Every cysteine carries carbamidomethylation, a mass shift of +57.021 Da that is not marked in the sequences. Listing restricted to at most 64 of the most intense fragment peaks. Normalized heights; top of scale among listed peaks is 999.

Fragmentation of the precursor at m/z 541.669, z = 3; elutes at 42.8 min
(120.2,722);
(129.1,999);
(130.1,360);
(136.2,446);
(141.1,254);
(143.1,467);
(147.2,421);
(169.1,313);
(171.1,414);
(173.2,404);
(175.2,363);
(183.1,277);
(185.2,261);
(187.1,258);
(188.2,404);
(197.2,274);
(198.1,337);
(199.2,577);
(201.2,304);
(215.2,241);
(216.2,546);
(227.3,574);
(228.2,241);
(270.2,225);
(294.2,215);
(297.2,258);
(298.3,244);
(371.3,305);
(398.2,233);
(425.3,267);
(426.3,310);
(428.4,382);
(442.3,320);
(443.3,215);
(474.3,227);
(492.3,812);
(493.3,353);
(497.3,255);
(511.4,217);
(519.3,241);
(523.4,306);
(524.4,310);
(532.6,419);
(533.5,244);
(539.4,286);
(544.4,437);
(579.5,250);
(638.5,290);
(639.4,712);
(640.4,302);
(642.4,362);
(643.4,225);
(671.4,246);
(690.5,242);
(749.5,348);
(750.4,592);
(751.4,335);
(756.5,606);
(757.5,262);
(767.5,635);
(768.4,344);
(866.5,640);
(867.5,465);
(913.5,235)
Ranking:
- KLALLVTNQVTAPVR (98%)
Modifications: none
Chemical formula: C73H131N21O20
Monoisotopic mass: 1621.9879 Da
Bonds covered: 7 of 14
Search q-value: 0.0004
Labelled peaks: 175.2 [y1], 371.3 [y3], 442.3 [y4], 642.4 [y6], 426.3 [b4], 539.4 [b5], 270.2 [b5++], 638.5 [b6], 425.3 [y4-NH3], 398.2 [a4], 511.4 [a5]

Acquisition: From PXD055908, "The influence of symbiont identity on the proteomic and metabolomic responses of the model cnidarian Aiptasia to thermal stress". Sample organism: Exaiptasia diaphana. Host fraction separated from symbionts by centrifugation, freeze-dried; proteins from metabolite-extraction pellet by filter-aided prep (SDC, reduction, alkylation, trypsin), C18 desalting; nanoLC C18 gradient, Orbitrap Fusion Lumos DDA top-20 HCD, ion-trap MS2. Sample conditions: material: host tissue fraction (symbionts removed). Enzyme used for proteolysis: trypsin. Spectra were acquired by HCD fragmentation; the instrument was Orbitrap Fusion Lumos. Fragments were measured at unit resolution, so match them within 0.5 m/z.